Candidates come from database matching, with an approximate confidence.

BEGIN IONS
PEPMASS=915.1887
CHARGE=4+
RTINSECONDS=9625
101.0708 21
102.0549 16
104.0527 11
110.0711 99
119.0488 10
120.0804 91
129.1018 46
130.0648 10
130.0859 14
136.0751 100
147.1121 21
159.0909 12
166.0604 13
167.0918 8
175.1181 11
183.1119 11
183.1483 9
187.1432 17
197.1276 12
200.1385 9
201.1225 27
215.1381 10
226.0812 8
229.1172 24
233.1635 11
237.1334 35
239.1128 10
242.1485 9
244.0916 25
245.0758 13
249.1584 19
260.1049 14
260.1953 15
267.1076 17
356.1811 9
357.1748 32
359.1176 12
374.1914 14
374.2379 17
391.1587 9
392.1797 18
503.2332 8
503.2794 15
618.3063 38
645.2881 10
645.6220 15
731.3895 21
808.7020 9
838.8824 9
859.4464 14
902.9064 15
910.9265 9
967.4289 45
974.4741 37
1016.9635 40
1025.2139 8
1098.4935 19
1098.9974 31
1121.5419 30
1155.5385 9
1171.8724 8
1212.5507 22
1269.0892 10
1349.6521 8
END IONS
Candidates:
  VHHEVNQFC(cam)SSHTLQEVYIDLFDQIDENLK [near certain]
Formula: C161H241N43O53S; Monoisotopic mass: 3656.7206 Da; Cleavages seen: 19 of 29; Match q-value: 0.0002; Protein's organism: Brugia malayi; Residues the ladder does not order: V1-H2, V5-L14
Ion assignments: 147.1121 y1 | 260.1953 y2 | 374.2379 y3 | 503.2794 y4 | 618.3063 y5 | 731.3895 y6 | 859.4464 y7 | 974.4741 y8 | 1121.5419 y9 | 1349.6521 y11 | 237.1334 b2 | 374.1914 b3 | 503.2332 b4 | 838.8824 b14^2 | 902.9064 b15^2 | 967.4289 b16^2 | 645.2881 b16^3 | 1016.9635 b17^2 | 1098.4935 b18^2 | 1212.5507 b20^2 | 808.7020 b20^3 | 1269.0892 b21^2 | 129.1018 y1-H2O | 130.0859 y1-NH3 | 356.1811 b3-H2O | 910.9265 precursor-NH3^4 | 187.1432 int TL-CO | 197.1276 int TL-H2O | 201.1225 int EV-CO | 215.1381 int TL | 229.1172 int EV | 239.1128 int HT | 242.1485 int LQ | 244.0916 int DQ | 245.0758 int DE | 267.1076 int HE | 357.1748 int QEV | 359.1176 int DEN | 391.1587 int FDQ | 392.1797 int EVY | 101.0708 imm Q | 102.0549 imm E | 110.0711 imm H | 120.0804 imm F | 136.0751 imm Y | 645.6220 b16^3+i | 1098.9974 b18^2+i

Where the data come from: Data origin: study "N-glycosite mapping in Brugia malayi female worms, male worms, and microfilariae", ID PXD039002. The biological source of the sample is Brugia malayi. Experimental condition: material: microfilariae; time: microfilariae; treatment: PNGase F deglycosylation in 18O water; extract: total tryptic peptides (no enrichment). The proteins had been digested by trypsin. Fragmentation: HCD; instrument: Q Exactive.